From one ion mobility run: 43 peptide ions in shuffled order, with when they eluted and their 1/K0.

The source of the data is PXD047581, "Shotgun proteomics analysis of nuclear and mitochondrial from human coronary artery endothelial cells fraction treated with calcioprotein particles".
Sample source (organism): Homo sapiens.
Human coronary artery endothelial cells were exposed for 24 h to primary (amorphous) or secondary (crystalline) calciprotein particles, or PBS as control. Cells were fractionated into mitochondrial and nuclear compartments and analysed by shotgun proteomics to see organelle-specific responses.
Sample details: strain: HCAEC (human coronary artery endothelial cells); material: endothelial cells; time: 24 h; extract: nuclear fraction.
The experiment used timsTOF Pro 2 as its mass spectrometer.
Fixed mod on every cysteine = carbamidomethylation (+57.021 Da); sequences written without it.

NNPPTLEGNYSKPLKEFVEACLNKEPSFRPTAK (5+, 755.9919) RT 38.2 min; 1/K0 = 0.973
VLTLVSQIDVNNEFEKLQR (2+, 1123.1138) RT 41.7 min; 1/K0 = 1.287
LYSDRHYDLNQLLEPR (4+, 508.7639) RT 29.6 min; 1/K0 = 0.844
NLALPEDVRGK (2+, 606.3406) RT 17.0 min; 1/K0 = 0.961
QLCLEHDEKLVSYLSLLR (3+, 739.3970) RT 43.2 min; 1/K0 = 0.973
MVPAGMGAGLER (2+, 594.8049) RT 20.6 min; 1/K0 = 0.900
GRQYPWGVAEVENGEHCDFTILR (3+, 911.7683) RT 36.2 min; 1/K0 = 1.083
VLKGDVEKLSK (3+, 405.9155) RT 8.8 min; 1/K0 = 0.779
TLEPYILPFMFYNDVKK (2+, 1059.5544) RT 50.3 min; 1/K0 = 1.219
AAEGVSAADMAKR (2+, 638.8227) RT 9.5 min; 1/K0 = 0.993
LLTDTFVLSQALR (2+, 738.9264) RT 44.8 min; 1/K0 = 1.018
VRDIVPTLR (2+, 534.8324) RT 18.4 min; 1/K0 = 0.871
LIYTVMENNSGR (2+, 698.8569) RT 22.7 min; 1/K0 = 0.980
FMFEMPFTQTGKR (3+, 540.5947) RT 38.6 min; 1/K0 = 0.819
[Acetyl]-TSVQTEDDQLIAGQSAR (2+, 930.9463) RT 26.3 min; 1/K0 = 1.135
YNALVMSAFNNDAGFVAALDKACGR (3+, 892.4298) RT 47.3 min; 1/K0 = 1.121
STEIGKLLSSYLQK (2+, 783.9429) RT 38.3 min; 1/K0 = 1.099
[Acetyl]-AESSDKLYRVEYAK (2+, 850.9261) RT 17.9 min; 1/K0 = 1.098
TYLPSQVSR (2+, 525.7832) RT 15.1 min; 1/K0 = 0.858
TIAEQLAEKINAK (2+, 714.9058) RT 24.8 min; 1/K0 = 1.032
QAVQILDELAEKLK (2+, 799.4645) RT 43.3 min; 1/K0 = 1.105
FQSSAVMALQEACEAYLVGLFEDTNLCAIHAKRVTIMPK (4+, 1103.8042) RT 51.6 min; 1/K0 = 1.188
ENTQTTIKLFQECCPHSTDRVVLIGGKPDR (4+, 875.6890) RT 27.6 min; 1/K0 = 1.063
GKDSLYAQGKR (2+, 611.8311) RT 6.9 min; 1/K0 = 0.928
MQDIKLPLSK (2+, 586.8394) RT 23.5 min; 1/K0 = 0.938
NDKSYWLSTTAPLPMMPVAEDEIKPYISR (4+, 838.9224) RT 47.6 min; 1/K0 = 1.113
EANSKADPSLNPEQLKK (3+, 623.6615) RT 11.6 min; 1/K0 = 0.885
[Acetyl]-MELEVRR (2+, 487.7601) RT 20.2 min; 1/K0 = 0.837
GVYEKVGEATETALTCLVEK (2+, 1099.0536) RT 41.8 min; 1/K0 = 1.256
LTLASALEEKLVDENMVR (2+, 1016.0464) RT 42.7 min; 1/K0 = 1.266
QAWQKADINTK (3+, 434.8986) RT 10.0 min; 1/K0 = 0.753
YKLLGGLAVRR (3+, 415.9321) RT 18.3 min; 1/K0 = 0.772
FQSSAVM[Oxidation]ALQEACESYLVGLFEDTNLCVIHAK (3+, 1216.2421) RT 53.5 min; 1/K0 = 1.327
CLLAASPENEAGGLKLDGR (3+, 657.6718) RT 28.4 min; 1/K0 = 0.949
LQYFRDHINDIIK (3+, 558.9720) RT 26.3 min; 1/K0 = 0.819
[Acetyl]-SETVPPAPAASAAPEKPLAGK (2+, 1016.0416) RT 24.1 min; 1/K0 = 1.164
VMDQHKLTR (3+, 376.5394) RT 7.2 min; 1/K0 = 0.732
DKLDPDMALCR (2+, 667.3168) RT 20.1 min; 1/K0 = 0.933
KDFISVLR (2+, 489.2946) RT 22.7 min; 1/K0 = 0.841
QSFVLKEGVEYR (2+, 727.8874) RT 20.1 min; 1/K0 = 1.017
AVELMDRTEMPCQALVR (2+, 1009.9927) RT 30.5 min; 1/K0 = 1.199
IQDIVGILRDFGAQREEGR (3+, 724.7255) RT 41.1 min; 1/K0 = 0.949
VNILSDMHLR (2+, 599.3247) RT 28.7 min; 1/K0 = 0.945